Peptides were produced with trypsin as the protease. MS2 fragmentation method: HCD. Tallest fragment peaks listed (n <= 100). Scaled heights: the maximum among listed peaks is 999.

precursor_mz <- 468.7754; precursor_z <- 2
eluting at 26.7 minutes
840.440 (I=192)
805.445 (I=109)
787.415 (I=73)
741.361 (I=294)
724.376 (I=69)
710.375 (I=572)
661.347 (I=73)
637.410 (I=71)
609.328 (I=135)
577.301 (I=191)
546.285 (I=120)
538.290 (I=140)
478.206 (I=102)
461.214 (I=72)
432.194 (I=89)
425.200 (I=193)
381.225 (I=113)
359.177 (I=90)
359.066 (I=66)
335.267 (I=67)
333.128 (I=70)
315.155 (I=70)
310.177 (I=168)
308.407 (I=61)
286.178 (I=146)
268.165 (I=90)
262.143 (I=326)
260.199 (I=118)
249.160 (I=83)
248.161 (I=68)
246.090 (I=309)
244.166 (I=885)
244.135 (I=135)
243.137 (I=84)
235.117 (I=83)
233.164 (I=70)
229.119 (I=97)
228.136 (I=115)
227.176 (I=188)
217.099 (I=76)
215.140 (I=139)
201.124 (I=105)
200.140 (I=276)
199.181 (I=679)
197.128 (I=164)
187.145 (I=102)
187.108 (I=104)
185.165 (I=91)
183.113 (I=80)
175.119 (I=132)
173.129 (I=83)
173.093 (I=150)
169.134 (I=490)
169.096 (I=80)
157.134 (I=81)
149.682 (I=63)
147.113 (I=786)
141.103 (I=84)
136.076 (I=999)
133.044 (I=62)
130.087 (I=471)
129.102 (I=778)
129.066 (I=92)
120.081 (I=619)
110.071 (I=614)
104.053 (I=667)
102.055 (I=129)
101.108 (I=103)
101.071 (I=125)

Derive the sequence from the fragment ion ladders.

The neutral mass calculated from the precursor m/z 468.7754 and charge 2+ is 935.536 Da.

Start at 19.018 (water plus a proton) and follow the y series from the C-terminus:
y1 147.113: +128.095 = K
y2 262.143: +115.030 = D
y3 425.200: +163.057 = Y
y4 538.290: +113.090 = L/I
y5 609.328: +71.038 = A
y6 710.375: +101.047 = T
From the last y ion to the intact peptide (MH+): 226.17 = maybe L/I + L/I

From these steps alone: [226.17]TALYDK. Each L may be isoleucine.

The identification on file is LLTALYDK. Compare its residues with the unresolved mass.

- LL: calculated 226.168, observed 226.17
The peptide's calculated mass is 935.533 Da.

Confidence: 0.99
Annotated peaks: y_1 = 147.113, y_2 = 262.143, y_3 = 425.200, y_4 = 538.290, y_5 = 609.328, y_6 = 710.375, b_2 = 227.176, y_1-18 = 129.102, y_1-17 = 130.087, y_7-18 = 805.445, a_2 = 199.181, internal LTA-18 = 268.165, internal LTA = 286.178, immonium K = 101.108, immonium Y = 136.076